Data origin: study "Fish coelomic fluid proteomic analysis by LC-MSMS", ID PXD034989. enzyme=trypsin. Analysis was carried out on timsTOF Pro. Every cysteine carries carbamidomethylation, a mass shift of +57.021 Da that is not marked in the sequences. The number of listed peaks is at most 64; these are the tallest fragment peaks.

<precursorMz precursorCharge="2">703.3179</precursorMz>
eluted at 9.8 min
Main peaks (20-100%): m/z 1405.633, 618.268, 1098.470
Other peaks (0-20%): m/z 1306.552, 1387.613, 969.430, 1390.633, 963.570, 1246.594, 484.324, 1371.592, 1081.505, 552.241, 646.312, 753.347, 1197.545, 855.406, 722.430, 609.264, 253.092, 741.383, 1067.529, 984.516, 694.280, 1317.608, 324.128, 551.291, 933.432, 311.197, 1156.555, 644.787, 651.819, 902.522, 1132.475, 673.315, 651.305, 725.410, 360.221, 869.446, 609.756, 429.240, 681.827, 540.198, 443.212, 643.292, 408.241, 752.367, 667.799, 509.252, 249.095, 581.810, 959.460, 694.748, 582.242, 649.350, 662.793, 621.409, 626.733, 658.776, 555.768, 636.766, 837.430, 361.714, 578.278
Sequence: VAHEDTSDSAAFR (very high, 99%)
Monoisotopic mass: 1404.6270 Da
Matched intensity: 50%
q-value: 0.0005
Protein match: Ig-like domain-containing protein (A0A8C7QBG2)
Location: 90-102
Annotated peaks: {"551.291": "y5+", "753.347": "y7+", "969.430": "y9+", "1098.470": "y10+", "618.268": "y11++", "1306.552": "y12+", "552.241": "b5+", "609.264": "y11-H2O++", "609.756": "y11-NH3++", "644.787": "y12-H2O++", "1405.633": "prec+"}